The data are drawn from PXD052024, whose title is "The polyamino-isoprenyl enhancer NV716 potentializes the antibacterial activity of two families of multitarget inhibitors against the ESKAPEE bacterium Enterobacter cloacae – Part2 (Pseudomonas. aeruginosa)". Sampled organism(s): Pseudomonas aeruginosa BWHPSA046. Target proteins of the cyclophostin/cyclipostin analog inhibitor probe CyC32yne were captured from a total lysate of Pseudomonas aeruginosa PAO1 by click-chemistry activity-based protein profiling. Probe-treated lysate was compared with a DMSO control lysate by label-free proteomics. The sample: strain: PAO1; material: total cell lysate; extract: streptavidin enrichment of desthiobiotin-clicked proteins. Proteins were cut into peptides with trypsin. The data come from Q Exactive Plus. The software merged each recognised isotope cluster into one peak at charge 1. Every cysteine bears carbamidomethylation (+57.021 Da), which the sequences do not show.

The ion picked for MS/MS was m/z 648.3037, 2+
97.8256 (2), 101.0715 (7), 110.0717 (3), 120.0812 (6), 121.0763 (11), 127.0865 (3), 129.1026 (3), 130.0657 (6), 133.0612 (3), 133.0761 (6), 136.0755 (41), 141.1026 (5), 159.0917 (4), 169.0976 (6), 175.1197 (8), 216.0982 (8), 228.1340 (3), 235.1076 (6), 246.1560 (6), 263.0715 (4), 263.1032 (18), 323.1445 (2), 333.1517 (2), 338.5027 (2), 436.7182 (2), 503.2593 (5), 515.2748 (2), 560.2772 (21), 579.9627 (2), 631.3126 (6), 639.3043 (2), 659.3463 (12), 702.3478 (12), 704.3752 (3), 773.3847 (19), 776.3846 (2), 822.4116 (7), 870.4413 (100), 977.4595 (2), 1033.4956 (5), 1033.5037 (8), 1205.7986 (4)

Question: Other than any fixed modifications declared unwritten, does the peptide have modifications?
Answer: Nope.

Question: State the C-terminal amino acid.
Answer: The residue is arginine (R).

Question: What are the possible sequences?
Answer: FDYPAAQQEAR (prob. 99%)

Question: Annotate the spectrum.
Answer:
m/z 101.0715: immonium Q
m/z 120.0812: immonium F
m/z 136.0755: immonium Y
m/z 141.1026: PA-CO internal
m/z 169.0976: PA internal
m/z 175.1197: y1
m/z 235.1076: a2
m/z 246.1560: y2
m/z 263.1032: b2
m/z 503.2593: y4
m/z 631.3126: y5
m/z 639.3043: parent-H2O++
m/z 702.3478: y6
m/z 773.3847: y7
m/z 870.4413: y8
m/z 1033.5037: y9

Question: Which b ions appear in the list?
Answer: b2.